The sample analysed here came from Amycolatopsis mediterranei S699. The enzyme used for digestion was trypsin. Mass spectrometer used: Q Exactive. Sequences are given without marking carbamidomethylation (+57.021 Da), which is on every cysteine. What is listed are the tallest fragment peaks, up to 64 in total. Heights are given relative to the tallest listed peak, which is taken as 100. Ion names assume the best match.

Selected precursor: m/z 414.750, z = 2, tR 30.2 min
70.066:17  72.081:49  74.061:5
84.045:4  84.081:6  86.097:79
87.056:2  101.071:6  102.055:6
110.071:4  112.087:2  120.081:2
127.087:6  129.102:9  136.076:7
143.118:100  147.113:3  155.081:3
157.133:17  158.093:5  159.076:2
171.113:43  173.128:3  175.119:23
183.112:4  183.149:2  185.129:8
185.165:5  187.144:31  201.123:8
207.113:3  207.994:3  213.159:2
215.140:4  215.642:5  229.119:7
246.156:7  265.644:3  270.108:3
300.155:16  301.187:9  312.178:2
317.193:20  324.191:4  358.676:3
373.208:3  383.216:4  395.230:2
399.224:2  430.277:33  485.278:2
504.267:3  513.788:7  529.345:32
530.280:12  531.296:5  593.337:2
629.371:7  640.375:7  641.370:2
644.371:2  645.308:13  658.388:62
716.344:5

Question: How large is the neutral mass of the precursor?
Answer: Applying (m/z − 1.00728) × 2 yields 827.485 Da.

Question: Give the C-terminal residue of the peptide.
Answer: R, arginine.

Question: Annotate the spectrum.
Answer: y1 = 175.119 | y2 = 246.156 | y3 = 317.193 | y4 = 430.277 | y4++ = 215.642 | y5 = 529.345 | y6 = 658.388 | b2 = 171.113 | b3 = 300.155 | b4 = 399.224 | y1-NH3 = 158.093 | y6-H2O = 640.375 | a2 = 143.118 | LA-CO internal = 157.133 | LA internal = 185.129 | VL-CO internal = 185.165 | VE-CO internal = 201.123 | VL internal = 213.159 | VE internal = 229.119 | immonium V = 72.081 | immonium E-H2O = 84.045 | immonium L/I = 86.097 | immonium E = 102.055 | immonium R-NH3 = 112.087

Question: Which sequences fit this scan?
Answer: AVEVLAAR, 99%

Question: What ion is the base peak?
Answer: m/z 143.118 corresponds to a2, i.e. the first 2 residues (AV), charge 1+, minus CO.

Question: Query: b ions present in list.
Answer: b2, b3 and b4.

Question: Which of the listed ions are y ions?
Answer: y1, y2, y3, y4, y5 and y6.

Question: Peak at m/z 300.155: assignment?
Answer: mz=300.155; ion=b3; description=the first 3 residues (AVE), charge 1+